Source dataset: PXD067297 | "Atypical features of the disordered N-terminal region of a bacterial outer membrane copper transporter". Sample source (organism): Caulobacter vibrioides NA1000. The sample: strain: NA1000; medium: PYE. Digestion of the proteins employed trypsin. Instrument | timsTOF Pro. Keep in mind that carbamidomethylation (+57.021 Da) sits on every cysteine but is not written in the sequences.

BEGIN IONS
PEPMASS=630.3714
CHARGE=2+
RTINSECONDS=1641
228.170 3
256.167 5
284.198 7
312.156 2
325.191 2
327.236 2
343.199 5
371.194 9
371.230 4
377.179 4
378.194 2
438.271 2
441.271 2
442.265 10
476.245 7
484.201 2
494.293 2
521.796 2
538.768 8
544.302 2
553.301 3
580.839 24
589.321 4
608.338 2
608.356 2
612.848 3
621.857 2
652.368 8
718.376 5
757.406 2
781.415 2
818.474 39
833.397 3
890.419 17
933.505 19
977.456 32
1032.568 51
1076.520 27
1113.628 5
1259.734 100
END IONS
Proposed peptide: VKVDPINIYAK
Match probability: 99%
Elemental formula: C59H98N14O16; Bonds covered: 8 of 10; Protein's organism: Caulobacter vibrioides; Observed mass: 1258.728 Da
Ions assigned: y_4 = 494.293 | y_5 = 608.338 | y_7 = 818.474 | y_8 = 933.505 | y_9 = 1032.568 | y_10++ = 580.839 | b_2 = 228.170 | b_3 = 327.236 | b_4 = 442.265 | b_9++ = 521.796 | b_10 = 1113.628 | p-NH3++ = 621.857 | p = 1259.734 | int. VDP = 312.156 | int. KVD = 343.199 | int. PINI = 438.271
Probably mixed in: ALVSGDELVDSR [z=2] - b_3 = 284.198 | b_4 = 371.230 | y_3 = 377.179 | y_4 = 476.245 | y_6 = 718.376 | y_7 = 833.397 | y_8 = 890.419 | y_9 = 977.456 | y_10 = 1076.520